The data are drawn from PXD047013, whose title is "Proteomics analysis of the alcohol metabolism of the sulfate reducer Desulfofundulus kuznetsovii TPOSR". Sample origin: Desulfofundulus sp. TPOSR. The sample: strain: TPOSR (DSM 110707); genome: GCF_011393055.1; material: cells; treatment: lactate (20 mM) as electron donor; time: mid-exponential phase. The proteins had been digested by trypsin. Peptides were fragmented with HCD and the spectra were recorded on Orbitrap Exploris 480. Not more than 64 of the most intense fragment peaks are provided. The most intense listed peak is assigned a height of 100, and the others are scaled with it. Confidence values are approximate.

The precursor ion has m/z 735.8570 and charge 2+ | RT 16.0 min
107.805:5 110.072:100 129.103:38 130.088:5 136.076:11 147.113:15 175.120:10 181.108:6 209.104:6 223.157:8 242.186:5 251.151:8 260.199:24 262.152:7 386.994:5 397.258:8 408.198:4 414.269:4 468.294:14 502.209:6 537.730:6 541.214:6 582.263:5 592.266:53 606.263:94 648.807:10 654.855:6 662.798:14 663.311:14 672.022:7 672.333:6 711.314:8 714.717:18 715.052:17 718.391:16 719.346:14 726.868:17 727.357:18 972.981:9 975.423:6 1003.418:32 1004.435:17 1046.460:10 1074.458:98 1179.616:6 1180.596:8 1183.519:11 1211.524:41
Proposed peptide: YFRDEYEAHIK
Confidence in the match: confident
Other contenders: none
Modifications: none
Elemental formula: C68H95N17O20
Bonds covered: 6 of 10
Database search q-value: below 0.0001
Protein: NADH-quinone oxidoreductase subunit F (SAMN02745219_01617, A0A1M6G3T9)
Precursor neutral mass: 1469.699 Da
Assignments: 147.113 (y_1), 260.199 (y_2), 397.258 (y_3), 468.294 (y_4), 582.263 (b_4), 711.314 (b_5), 1003.418 (b_7), 502.209 (b_7++), 1074.458 (b_8), 537.730 (b_8++), 1211.524 (b_9), 606.263 (b_9++), 662.798 (b_10++), 129.103 (y_1-H2O), 130.088 (y_1-NH3), 242.186 (y_2-H2O), 975.423 (a_7), 1046.460 (a_8), 1183.519 (a_9), 181.108 (internal-AH-CO), 209.104 (internal-AH), 223.157 (internal-HI-CO), 251.151 (internal-HI), 110.072 (Imm-H), 136.076 (Imm-Y)